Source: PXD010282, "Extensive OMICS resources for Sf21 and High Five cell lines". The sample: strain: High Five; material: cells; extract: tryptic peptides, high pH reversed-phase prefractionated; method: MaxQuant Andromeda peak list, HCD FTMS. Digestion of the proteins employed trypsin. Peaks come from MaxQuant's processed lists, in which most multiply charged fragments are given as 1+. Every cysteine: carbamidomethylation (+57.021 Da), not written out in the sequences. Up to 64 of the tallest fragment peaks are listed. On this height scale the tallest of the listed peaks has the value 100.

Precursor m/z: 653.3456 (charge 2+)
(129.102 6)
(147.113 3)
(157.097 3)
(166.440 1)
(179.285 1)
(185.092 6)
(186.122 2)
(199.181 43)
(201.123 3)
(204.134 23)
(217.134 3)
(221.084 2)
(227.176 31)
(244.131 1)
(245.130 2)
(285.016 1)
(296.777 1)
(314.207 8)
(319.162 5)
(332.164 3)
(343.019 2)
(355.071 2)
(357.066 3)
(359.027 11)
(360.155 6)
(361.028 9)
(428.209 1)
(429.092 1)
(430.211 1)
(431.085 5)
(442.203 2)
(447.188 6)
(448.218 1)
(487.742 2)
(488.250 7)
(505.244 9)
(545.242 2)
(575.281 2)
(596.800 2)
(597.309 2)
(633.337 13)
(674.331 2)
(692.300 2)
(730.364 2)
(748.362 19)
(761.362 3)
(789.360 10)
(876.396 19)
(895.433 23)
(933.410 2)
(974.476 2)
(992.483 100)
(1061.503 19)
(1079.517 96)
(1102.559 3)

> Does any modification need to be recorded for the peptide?
Nope.

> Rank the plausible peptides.
LLSPFDKWDGK, 99%

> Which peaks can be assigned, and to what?
129.102 y1-H2O
147.113 y1
157.097 SP-CO internal
185.092 SP internal
186.122 y2-H2O
199.181 a2
201.123 LS internal
204.134 y2
217.134 PF-CO internal
227.176 b2
244.131 DK internal
245.130 PF internal
314.207 b3
319.162 y3
360.155 PFD internal
430.211 DKW internal
447.188 SPFD internal
448.218 y7++
487.742 y8-H2O++
488.250 PFDK internal
505.244 y4
596.800 y10++
633.337 y5
674.331 PFDKW internal
748.362 y6
789.360 PFDKWD internal
895.433 y7
974.476 y8-H2O
992.483 y8
1061.503 y9-H2O
1079.517 y9
1102.559 b9

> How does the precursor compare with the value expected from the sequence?
That is an error of +0.1 ppm, since the calculated m/z is 653.3455.